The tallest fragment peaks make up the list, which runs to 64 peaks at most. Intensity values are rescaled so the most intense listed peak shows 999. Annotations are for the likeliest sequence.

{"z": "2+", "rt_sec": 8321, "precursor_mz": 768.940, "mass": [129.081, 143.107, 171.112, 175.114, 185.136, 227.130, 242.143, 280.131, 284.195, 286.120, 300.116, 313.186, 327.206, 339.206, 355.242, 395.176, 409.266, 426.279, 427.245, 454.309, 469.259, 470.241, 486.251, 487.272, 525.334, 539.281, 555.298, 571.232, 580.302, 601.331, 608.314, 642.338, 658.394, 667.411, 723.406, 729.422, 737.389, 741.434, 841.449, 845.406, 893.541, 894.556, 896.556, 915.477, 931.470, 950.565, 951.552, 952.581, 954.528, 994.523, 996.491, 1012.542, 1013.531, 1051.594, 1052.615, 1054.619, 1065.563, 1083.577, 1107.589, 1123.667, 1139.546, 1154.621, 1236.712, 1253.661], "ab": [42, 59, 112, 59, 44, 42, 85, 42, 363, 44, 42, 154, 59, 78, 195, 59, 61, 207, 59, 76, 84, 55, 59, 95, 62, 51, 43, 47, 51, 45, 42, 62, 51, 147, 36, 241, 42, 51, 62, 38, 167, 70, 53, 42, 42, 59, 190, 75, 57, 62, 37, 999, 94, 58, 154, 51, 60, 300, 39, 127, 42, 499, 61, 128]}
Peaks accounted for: 171.112: b2 | 284.195: b3 | 313.186: int. NVV | 355.242: y3-H2O | 454.309: b5 | 525.334: b6 | 729.422: y6 | 915.477: y8 | 994.523: y9-H2O | 1012.542: y9 | 1065.563: y10-H2O | 1083.577: y10 | 1154.621: y11 | 1253.661: y12
What it could be:
1. AVLVAAPADIENVVR (near certain)
PTMs: none
Theoretical neutral mass: 1535.8671 Da
Explained intensity: 49%
Backbone bonds with an ion: 7 of 14
Measured neutral mass: 1535.865 Da
Stretches of unproven order: A1-V2, A8-D9, I10-R15

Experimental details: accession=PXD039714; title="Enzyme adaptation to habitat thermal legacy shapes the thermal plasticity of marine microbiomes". Digestion of the proteins employed trypsin. Acquisition instrument: TripleTOF 5600.